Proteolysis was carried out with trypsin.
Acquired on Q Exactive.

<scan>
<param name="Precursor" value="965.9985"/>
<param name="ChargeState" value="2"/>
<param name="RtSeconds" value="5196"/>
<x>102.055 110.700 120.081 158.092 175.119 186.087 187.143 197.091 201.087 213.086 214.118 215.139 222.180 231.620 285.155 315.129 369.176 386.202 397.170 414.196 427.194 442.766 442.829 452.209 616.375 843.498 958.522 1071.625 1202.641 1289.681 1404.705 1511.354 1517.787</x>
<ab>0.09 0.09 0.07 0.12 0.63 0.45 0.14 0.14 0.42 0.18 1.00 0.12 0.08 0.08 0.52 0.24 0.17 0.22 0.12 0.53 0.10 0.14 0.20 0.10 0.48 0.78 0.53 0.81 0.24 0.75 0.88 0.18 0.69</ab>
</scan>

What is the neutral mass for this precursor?
Subtract 1.00728 from the m/z and multiply the result by 2: 1929.982 Da.

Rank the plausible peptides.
{"VNAEIDSMLDNITNLIR": 0.99}

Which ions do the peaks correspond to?
175.119 y1
616.375 y5
843.498 y7
958.522 y8
1071.625 y9
1202.641 y10
1289.681 y11
1404.705 y12
1517.787 y13
214.118 b2
285.155 b3
414.196 b4
158.092 y1-NH3
197.091 b2-NH3
397.170 b4-NH3
386.202 a4
186.087 NA internal
187.143 IT-CO internal
201.087 AE internal
215.139 IT internal
315.129 NAE internal
102.055 E immonium

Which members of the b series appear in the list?
b2, b3 and b4.

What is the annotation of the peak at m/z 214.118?
m/z 214.118: b2, the first 2 residues (VN), charge 1+.